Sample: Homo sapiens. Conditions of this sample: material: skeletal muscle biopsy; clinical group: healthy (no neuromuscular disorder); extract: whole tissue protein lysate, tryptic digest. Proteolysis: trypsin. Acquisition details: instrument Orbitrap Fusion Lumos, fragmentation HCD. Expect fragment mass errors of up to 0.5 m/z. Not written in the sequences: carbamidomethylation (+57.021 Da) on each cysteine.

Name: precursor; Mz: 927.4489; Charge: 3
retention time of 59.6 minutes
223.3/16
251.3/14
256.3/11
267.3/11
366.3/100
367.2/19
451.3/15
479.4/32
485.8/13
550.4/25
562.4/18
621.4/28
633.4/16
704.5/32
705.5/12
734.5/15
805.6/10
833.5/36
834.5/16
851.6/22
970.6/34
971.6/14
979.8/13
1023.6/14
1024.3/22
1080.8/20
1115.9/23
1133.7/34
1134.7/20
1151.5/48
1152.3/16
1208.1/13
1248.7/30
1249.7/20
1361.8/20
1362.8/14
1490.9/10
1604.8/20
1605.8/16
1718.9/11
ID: VEHIAALAQELN[Deamidated]ELDYHEAASVNSR (confidence 70%); or VEHIAALAQ[Deamidated]ELNELDYHEAASVNSR (confidence 20%)
Protein match: Alpha-actinin-3 (ACTN3, Q08043)
Protein positions: 465-489
Observed mass: 2779.325 Da
Fragment ions (best match):
- b(3), 366.3
- b(3) iso1, 367.2
- a(4), 451.3
- b(4), 479.4
- y(9)^2, 485.8
- b(5), 550.4
- y(5), 562.4
- b(6), 621.4
- y(6), 633.4
- y(7), 704.5
- y(7) iso1, 705.5
- b(7), 734.5
- b(8), 805.6
- y(8), 833.5
- y(8) iso1, 834.5
- y(9), 970.6
- y(9) iso1, 971.6
- y(17)-H2O^2, 979.8
- y(18)^2, 1024.3
- y(19)^2, 1080.8
- y(20)^2, 1115.9
- y(10), 1133.7
- y(10) iso1, 1134.7
- y(21)^2, 1151.5
- y(22)^2, 1208.1
- y(11), 1248.7
- y(11) iso1, 1249.7
- y(12), 1361.8
- y(12) iso1, 1362.8
- y(13), 1490.9
- y(15), 1718.9